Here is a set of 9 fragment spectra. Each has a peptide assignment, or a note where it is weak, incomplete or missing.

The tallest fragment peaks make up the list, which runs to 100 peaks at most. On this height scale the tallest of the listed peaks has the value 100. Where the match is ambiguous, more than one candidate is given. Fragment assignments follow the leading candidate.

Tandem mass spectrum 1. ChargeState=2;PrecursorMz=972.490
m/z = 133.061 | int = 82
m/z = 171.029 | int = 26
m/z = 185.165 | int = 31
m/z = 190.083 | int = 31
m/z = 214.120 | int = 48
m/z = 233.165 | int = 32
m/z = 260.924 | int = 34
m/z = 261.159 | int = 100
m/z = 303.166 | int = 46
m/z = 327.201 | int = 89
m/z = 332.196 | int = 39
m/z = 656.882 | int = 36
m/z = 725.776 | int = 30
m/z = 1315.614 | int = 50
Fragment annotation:
y1	133.06
y2	190.08
y3	303.17
b2	261.16
b3	332.20
b12	1315.61
a2	233.17
NV internal	214.12
VIN internal	327.20
Suggested sequence: IFAPTDQEGEQVINVIGN
Chance of being right: 90%

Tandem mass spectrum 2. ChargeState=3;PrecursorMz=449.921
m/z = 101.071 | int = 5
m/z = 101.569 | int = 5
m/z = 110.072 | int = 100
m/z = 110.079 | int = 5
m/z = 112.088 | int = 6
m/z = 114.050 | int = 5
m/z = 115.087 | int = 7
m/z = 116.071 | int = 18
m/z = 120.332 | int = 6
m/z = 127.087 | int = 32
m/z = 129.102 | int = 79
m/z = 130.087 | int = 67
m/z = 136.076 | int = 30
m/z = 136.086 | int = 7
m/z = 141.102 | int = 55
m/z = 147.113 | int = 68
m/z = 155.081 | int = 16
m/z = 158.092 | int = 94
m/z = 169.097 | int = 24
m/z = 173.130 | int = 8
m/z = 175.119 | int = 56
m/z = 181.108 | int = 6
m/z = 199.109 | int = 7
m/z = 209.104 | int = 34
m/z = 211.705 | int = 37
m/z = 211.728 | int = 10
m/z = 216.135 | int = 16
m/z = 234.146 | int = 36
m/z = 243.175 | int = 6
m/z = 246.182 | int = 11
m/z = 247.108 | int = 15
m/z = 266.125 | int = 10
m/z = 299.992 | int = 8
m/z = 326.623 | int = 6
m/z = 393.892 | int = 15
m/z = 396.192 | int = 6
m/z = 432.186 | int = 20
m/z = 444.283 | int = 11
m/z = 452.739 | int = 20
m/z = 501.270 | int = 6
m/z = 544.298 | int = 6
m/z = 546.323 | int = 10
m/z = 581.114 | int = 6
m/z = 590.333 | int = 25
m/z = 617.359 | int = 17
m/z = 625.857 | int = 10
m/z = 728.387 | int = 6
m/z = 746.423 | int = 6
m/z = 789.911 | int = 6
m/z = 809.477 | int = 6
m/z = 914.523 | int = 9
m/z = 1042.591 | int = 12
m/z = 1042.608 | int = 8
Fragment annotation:
y1	147.11
y2	234.15
y4	444.28
y9	1042.61
y10++	590.33
y10+++	393.89
y11++	625.86
b2	169.10
b7++	396.19
b8++	452.74
b9++	501.27
y1-H2O	129.10
y1-NH3	130.09
y2-H2O	216.14
a2	141.10
AH-CO internal	181.11
AH internal	209.10
HQ internal	266.13
Q immonium	101.07
H immonium	110.07
R-NH3 immonium	112.09
Suggested sequence: PAHQSNRLPLSK
Chance of being right: 99%

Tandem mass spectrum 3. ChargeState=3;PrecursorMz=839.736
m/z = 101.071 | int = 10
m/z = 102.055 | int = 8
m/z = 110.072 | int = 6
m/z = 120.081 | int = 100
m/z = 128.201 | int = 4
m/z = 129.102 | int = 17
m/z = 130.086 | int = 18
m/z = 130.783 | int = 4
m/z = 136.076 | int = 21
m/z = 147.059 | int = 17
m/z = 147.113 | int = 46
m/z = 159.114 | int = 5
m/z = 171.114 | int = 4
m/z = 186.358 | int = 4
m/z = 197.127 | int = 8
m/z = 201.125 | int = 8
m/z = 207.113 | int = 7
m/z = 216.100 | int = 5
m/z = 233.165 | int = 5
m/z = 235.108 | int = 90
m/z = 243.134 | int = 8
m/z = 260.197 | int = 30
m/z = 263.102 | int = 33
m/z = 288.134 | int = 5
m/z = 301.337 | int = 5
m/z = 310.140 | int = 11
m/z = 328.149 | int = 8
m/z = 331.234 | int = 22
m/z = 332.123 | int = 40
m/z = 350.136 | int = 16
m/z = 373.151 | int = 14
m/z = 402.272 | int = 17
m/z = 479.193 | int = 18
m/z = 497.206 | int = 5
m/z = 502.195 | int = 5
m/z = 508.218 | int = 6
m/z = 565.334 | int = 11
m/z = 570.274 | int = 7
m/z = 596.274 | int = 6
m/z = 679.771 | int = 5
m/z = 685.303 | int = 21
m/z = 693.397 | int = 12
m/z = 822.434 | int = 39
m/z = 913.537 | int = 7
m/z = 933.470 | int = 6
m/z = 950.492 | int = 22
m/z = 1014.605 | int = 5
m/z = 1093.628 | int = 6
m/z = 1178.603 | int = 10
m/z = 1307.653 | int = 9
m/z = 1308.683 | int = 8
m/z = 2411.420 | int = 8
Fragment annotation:
y1	147.11
y2	260.20
y3	331.23
y4	402.27
y5	565.33
y6	693.40
y7	822.43
y8	950.49
y10	1178.60
y11	1307.65
b2	263.10
b3	350.14
b4	497.21
b5	596.27
y1-H2O	129.10
y1-NH3	130.09
y8-NH3	933.47
b3-H2O	332.12
b4-H2O	479.19
a2	235.11
EL internal	243.13
PTE-H2O internal	310.14
PTE internal	328.15
C[+71.0371]PT internal	373.15
C[+71.0371]PTE internal	502.20
PTELE internal	570.27
PTELED internal	685.30
Q immonium	101.07
E immonium	102.06
F immonium	120.08
Y immonium	136.08
Suggested sequence: DFSFVC[+71.0371]PTELEDLQEQYAALK
Chance of being right: 90%

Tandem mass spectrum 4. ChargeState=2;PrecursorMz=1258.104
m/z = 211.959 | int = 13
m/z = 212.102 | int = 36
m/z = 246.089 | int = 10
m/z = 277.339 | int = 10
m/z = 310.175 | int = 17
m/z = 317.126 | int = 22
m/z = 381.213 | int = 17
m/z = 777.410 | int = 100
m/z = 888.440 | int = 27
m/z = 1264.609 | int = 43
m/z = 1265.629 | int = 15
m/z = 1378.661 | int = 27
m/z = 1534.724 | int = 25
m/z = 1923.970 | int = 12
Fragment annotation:
y2	310.18
y3	381.21
y7	777.41
y11	1264.61
y12	1378.66
y17	1923.97
b2	246.09
b3	317.13
y8-NH3	888.44
NP internal	212.10
Suggested sequence: AC[+71.0371]AMSGYLLGVNPFDQPGVE[+14.0157]AYK
Chance of being right: 35%
Also possible: none of these, probability 65%

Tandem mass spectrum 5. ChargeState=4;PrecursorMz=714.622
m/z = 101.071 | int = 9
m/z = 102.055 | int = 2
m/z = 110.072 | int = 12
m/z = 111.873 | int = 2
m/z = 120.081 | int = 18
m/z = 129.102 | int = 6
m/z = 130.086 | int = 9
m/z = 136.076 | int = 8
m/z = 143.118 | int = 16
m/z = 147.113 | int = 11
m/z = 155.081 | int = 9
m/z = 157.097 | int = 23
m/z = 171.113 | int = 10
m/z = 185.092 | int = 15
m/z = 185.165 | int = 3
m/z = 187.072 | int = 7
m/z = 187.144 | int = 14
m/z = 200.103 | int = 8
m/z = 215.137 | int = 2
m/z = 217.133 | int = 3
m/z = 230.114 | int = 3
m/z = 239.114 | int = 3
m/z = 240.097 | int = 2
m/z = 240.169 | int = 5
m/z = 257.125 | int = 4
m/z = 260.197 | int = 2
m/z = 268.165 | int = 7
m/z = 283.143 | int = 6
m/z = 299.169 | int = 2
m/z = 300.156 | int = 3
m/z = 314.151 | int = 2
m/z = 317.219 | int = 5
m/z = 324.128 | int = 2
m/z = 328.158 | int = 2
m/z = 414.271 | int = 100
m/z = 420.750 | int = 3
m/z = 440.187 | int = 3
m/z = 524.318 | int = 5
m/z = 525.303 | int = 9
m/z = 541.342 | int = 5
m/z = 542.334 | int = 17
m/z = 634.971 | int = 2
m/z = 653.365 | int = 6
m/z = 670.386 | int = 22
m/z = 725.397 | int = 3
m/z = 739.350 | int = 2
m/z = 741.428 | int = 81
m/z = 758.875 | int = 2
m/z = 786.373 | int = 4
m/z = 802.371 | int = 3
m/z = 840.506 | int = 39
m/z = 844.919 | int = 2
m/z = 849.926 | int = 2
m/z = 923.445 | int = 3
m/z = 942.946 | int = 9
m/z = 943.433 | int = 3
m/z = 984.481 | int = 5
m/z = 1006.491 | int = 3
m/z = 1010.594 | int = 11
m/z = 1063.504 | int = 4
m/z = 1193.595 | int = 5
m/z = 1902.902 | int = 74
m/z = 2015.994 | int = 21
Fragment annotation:
y1	147.11
y2	260.20
y3	317.22
y4	414.27
y5	542.33
y6	670.39
y7	741.43
y8	840.51
y8++	420.75
y10	1010.59
b2	185.09
b8	739.35
b12	1193.60
b15++	758.88
b16++	802.37
b18++	923.45
b19	1902.90
b19+++	634.97
b20	2015.99
y1-H2O	129.10
y1-NH3	130.09
y5-NH3	525.30
y6-NH3	653.37
b3-H2O	314.15
b17-H2O++	849.93
b19-H2O++	942.95
a2	157.10
GL-CO internal	143.12
PG internal	155.08
GL internal	171.11
AD internal	187.07
AQ internal	200.10
HT internal	239.11
QQ internal	257.13
PGI internal	268.17
VAQ internal	299.17
LEG internal	300.16
HAD internal	324.13
Q immonium	101.07
E immonium	102.06
H immonium	110.07
F immonium	120.08
Suggested sequence: SPFGGGVHTPE(+14.02)LHADSLEGLVAQQPGIK
Chance of being right: 80%
Also possible: none of these, probability 20%

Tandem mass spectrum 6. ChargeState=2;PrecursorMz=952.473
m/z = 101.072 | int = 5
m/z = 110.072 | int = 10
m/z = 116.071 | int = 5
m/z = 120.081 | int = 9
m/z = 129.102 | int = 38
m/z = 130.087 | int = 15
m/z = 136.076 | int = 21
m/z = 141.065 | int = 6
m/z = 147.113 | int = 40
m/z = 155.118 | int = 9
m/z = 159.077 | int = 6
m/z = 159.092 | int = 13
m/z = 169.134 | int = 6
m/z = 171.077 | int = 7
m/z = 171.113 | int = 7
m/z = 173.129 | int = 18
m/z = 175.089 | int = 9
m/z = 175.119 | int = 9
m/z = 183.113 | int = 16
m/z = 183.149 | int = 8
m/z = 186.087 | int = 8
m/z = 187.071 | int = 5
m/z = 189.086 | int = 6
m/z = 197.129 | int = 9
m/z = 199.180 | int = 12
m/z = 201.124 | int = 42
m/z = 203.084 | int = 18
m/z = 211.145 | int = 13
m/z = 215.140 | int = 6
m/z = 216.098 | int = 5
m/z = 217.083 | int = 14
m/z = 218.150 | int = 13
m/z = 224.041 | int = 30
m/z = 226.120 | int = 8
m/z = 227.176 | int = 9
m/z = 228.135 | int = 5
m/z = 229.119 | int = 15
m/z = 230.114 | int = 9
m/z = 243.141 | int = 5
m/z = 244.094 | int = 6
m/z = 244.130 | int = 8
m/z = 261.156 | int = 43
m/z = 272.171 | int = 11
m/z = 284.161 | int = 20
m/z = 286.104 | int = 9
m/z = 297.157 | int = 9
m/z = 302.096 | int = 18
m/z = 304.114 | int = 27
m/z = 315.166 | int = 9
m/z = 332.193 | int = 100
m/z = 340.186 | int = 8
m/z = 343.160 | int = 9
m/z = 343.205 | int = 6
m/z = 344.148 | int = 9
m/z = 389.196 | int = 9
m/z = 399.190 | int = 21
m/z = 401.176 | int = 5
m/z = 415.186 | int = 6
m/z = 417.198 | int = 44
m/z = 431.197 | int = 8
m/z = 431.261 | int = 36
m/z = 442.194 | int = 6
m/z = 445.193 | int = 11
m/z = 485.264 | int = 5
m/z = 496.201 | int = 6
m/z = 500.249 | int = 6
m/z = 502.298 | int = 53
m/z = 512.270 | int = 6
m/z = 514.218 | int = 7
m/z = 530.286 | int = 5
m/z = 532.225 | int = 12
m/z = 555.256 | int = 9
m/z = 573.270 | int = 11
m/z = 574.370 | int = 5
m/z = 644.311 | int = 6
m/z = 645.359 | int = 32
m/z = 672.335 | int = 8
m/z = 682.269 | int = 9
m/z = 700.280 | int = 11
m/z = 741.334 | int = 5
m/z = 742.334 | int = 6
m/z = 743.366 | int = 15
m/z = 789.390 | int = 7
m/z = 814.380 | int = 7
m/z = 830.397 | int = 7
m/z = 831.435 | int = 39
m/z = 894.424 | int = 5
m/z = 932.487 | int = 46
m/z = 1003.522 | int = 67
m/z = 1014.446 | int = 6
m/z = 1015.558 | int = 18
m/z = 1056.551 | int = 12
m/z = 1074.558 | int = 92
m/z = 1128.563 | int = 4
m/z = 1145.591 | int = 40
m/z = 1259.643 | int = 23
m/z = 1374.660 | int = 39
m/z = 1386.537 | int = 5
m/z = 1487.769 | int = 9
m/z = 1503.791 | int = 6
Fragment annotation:
y1	147.11
y2	261.16
y3	332.19
y4	431.26
y5	502.30
y6	645.36
y7	831.44
y8	932.49
y9	1003.52
y10	1074.56
y11	1145.59
y12	1259.64
y13	1374.66
b2	201.12
b4	417.20
b5	530.29
b8	830.40
y1-H2O	129.10
y1-NH3	130.09
y2-NH3	244.13
y3-NH3	315.17
y10-H2O	1056.55
y11-NH3	1128.56
b2-H2O	183.11
b3-H2O	284.16
b4-H2O	399.19
b5-H2O	512.27
b7-H2O	741.33
b7-NH3	742.33
a2	173.13
ST-H2O internal	171.08
AV internal	171.11
NA internal	186.09
ST internal	189.09
TD internal	217.08
DL internal	229.12
STD-H2O internal	286.10
STD internal	304.11
LDN internal	343.16
DLD internal	344.15
TDLD internal	445.19
WE(+14.02)AV internal	500.25
W immonium	159.09
Suggested sequence: LSTDLDNAAATWE(+14.02)AVANK
Chance of being right: 90%

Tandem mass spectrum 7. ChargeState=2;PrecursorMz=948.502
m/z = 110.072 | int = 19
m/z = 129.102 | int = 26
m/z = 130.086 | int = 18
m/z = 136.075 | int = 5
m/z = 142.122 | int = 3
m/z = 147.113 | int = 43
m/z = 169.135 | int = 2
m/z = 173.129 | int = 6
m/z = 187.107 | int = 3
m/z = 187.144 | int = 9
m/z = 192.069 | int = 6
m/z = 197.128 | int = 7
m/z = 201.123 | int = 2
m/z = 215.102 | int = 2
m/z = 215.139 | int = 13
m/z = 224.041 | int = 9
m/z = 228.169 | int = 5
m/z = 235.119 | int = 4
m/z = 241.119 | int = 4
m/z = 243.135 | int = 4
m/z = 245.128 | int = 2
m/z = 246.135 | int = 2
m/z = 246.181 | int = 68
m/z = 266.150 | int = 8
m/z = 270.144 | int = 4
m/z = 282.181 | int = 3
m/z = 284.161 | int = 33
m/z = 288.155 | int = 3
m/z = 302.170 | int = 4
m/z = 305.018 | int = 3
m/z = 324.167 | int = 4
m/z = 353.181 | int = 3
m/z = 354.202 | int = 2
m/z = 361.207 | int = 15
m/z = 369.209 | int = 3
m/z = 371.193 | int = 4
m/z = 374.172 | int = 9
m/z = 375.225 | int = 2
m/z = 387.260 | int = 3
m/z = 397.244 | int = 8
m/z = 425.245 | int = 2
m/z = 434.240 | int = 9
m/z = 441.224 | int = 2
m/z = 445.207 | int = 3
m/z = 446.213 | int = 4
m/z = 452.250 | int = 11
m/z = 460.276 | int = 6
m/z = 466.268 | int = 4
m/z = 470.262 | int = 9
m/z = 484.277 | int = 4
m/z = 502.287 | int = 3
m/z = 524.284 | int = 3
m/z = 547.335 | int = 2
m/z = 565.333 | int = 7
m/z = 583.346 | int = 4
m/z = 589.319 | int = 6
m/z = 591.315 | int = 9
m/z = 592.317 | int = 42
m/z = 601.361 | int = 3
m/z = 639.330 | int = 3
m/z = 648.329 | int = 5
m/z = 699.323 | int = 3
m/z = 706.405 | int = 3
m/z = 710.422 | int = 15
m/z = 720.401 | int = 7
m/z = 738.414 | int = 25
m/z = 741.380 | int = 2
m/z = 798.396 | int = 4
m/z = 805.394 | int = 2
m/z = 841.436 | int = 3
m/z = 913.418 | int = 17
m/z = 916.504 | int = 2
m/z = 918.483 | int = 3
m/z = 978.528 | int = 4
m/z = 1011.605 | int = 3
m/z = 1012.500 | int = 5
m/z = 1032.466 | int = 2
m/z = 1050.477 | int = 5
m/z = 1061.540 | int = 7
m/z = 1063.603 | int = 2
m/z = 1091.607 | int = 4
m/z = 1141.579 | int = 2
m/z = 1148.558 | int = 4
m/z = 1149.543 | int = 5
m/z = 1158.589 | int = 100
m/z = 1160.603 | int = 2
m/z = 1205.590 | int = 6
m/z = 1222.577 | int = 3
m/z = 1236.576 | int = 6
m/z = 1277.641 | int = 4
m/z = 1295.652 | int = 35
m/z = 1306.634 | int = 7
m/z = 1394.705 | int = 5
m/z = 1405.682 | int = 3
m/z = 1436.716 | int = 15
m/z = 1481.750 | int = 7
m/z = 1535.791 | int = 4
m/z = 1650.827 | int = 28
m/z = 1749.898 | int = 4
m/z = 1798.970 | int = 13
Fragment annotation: none
Suggested sequence: no confident match

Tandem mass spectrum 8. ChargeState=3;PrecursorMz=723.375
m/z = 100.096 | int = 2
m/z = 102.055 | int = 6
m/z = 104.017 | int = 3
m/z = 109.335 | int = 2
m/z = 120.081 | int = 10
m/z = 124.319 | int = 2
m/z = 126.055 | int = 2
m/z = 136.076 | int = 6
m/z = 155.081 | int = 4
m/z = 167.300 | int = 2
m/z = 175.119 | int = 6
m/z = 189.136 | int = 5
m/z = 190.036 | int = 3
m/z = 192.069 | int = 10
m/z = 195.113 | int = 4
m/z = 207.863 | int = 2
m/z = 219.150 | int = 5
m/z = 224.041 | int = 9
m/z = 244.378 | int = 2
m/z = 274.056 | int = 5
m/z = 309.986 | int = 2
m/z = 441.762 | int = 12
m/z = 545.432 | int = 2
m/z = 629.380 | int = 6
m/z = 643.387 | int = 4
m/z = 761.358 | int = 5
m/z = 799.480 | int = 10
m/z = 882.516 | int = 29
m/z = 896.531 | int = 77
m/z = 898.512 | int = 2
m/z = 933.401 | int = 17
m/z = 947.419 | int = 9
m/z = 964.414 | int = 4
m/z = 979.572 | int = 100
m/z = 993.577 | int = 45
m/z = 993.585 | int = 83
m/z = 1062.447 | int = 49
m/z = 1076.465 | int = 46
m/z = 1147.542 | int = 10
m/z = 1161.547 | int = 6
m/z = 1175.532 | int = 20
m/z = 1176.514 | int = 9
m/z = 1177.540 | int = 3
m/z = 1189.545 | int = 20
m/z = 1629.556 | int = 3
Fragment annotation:
y1	175.12
y5	629.38
y8	882.52
y8++	441.76
y9	979.57
b6	761.36
b8	933.40
b9	1076.47
b10	1189.55
a2	219.15
a10	1161.55
E immonium	102.06
F immonium	120.08
Suggested sequence: VFNREDGDE(+14.02)LPPGVNQLVR
Chance of being right: 25%
Also possible: VFNREDGDELPPGVNQLVR(+14.02), probability 5%; VFNREDGD(+14.02)ELPPGVNQLVR, probability 5%; none of these, probability 65%

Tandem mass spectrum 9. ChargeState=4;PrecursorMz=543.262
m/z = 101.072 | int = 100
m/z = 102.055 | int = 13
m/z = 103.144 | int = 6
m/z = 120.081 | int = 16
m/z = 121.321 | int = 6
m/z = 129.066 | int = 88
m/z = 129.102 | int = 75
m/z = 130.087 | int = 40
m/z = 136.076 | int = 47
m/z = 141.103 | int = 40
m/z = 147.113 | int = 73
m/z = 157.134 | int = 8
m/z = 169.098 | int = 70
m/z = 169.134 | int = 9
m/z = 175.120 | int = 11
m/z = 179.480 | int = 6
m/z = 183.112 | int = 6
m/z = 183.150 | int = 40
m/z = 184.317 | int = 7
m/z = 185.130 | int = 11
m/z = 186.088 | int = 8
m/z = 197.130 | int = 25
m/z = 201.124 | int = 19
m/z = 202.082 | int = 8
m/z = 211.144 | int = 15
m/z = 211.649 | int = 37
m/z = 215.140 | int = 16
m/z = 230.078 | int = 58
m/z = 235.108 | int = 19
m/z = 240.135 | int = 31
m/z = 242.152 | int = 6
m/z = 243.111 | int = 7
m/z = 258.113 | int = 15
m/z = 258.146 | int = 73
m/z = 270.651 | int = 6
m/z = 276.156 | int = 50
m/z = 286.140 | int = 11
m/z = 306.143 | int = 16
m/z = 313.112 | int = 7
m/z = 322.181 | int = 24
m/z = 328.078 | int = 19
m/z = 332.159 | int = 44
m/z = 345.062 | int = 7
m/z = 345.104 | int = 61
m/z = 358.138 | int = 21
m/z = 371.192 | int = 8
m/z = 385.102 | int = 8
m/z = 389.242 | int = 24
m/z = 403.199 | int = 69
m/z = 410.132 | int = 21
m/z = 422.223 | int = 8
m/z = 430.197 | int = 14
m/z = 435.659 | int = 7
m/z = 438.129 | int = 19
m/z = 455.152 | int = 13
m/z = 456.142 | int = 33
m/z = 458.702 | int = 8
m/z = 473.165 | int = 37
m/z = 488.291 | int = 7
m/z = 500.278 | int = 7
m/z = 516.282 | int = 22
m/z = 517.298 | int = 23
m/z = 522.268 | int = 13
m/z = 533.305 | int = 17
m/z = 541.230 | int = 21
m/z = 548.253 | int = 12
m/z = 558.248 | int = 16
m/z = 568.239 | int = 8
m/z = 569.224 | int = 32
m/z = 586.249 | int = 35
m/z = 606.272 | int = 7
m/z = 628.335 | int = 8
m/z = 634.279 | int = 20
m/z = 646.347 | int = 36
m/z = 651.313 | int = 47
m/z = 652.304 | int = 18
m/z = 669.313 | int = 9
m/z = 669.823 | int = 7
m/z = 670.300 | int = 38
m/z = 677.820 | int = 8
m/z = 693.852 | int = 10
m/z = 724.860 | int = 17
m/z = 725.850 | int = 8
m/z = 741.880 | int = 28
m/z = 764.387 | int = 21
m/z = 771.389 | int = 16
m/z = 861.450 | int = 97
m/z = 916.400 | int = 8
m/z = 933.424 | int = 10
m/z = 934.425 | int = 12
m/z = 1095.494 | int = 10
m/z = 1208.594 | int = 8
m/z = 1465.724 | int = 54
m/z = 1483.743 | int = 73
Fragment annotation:
y1	147.11
y2	276.16
y3	389.24
y4	517.30
y5	670.30
y12++	693.85
y13	1483.74
b2	129.07
b3	243.11
b4	358.14
b5	473.17
b6	586.25
y1-H2O	129.10
y1-NH3	130.09
y2-H2O	258.15
y4-NH3	500.28
y13-H2O	1465.72
b5-H2O	455.15
b5-NH3	456.14
b6-H2O	568.24
b6-NH3	569.22
a2	101.07
AYA internal	306.14
PAY internal	332.16
NDD internal	345.10
QIE internal	371.19
PAYA internal	403.20
PAYAL internal	516.28
E immonium	102.06
Y immonium	136.08
Suggested sequence: GANDDITPAYALNALEQIEK and an aluminium ion in place of three protons (+23.958 Da), position not fixed by the fragments
Chance of being right: 90%

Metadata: Sample origin: Bacillus subtilis subsp. subtilis str. 168. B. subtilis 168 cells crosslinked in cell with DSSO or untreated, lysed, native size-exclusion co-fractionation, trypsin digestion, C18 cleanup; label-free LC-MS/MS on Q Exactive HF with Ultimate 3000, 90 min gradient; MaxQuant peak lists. Enzyme: trypsin.